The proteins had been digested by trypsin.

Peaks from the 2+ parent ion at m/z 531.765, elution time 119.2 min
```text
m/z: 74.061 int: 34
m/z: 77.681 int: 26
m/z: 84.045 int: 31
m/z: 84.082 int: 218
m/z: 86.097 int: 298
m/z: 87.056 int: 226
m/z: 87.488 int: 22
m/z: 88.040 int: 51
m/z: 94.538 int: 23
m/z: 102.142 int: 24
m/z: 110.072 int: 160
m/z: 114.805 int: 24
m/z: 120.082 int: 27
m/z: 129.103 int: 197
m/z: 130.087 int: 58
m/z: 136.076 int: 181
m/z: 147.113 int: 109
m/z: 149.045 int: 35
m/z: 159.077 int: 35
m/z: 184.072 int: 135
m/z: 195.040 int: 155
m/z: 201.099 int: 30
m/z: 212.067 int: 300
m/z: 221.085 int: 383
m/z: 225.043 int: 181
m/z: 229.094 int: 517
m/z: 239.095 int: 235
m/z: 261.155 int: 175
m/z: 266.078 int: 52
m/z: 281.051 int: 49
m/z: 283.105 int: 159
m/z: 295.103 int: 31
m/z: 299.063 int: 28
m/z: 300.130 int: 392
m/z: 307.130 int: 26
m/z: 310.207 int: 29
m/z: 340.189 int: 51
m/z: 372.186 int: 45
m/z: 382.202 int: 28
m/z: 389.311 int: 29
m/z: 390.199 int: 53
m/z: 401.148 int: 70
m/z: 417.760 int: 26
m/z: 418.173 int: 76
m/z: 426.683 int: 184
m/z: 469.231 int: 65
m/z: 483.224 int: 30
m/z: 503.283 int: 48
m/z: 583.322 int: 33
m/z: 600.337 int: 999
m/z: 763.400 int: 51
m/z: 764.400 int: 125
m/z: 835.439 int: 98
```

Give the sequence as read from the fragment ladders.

The precursor at m/z 531.765 with charge 2+ has a neutral mass of 1061.515 Da.

Starting from water plus a proton (19.018), the y series reads from the C-terminus:
y1 147.113: +128.095 = K
y2 261.155: +114.042 = N
y3 390.199: +129.044 = E
y4 503.283: +113.084 = L/I
y5 600.337: +97.054 = P
y6 763.400: +163.063 = Y
Delta (MH+ - last y): 299.12 = a gap, not read here

From the N-terminus, the b series, with one proton (1.007) as its origin:
b2 229.094: +228.087 = perhaps M + P, or N + N (order unknown)
b3 300.130: +71.036 = A

Putting the steps together: (228.087 Da)AYPLENK. This is not a full sequence. Leu and Ile weigh the same, so both are written L.

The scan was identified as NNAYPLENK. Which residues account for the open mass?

228.087 Da is NN, whose residues add up to 228.086.
The peptide's calculated mass is 1061.514 Da.

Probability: 99%
Explained peaks: 147.113 = y1, 261.155 = y2, 390.199 = y3, 503.283 = y4, 600.337 = y5, 763.400 = y6, 382.202 = y6++, 229.094 = b2, 300.130 = b3, 129.103 = y1-H2O, 130.087 = y1-NH3, 372.186 = y3-H2O, 212.067 = b2-NH3, 283.105 = b3-NH3, 87.056 = a1, 201.099 = a2, 340.189 = internal PLE, 84.045 = E-H2O immonium, 84.082 = K-NH3 immonium, 86.097 = L/I immonium, 136.076 = Y immonium